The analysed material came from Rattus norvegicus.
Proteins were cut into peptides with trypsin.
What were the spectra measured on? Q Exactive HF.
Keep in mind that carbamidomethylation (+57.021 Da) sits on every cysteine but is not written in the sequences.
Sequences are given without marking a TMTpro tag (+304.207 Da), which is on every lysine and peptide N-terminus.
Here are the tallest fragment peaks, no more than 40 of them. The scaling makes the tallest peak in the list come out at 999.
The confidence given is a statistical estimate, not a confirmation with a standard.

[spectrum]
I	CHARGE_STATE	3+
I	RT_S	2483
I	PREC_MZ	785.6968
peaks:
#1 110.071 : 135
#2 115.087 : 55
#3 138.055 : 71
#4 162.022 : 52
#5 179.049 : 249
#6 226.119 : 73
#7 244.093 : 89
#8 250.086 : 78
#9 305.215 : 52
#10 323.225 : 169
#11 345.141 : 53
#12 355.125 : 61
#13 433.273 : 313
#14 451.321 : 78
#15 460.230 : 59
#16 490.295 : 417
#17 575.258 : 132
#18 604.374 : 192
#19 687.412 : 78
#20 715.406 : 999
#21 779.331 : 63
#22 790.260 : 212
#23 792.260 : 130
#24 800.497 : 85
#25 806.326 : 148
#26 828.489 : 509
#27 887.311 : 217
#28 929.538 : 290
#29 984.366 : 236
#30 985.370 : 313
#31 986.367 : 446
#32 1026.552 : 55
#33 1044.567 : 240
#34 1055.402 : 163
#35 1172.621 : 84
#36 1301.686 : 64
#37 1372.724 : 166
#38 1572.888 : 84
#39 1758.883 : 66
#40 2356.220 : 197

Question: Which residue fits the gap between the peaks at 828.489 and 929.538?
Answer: The residue matching the gap of 101.049 is threonine (T), residue mass 101.048.

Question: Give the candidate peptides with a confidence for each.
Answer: QGPQLTDQQAPPHQDCAC
Conf.: 0.99
Other candidates: none

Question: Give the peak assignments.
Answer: b4 715.406 | b5 828.489 | b2 490.295 | b1 433.273 | b6 929.538 | y1 179.049 | b7 1044.567 | y8 984.366 | y7 887.311 | y6 790.260 | y9 1055.402 | Imm-H 110.071 | int PPHQD 575.258 | int DQ 244.093 | a5 800.497 | b8 1172.621 | y2 250.086 | a4 687.412 | int PQ 226.119 | int PPHQ 460.230 | b7-H2O 1026.552 | int TDQ 345.141 | whole tag 305.215